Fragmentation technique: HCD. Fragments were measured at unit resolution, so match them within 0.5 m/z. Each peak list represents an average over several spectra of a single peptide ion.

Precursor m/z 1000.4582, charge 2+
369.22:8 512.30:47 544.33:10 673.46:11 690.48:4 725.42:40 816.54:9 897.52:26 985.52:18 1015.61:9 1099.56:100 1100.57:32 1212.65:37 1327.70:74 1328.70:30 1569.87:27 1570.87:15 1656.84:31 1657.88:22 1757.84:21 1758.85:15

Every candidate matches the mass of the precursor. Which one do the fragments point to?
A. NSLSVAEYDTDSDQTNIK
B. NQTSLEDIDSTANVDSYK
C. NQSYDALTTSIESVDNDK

It's B: NQTSLEDIDSTANVDSYK.

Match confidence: 0.99
Peak identities: y4 = 512.30, y6 = 725.42, y8 = 897.52, y10 = 1099.56, y11 = 1212.65, y12 = 1327.70, y14 = 1569.87, y15 = 1656.84, y16 = 1757.84, b5 = 544.33, b6 = 673.46, y10 13C = 1100.57, y12 13C = 1328.70, y14 13C = 1570.87, y15 13C = 1657.88, y16 13C = 1758.85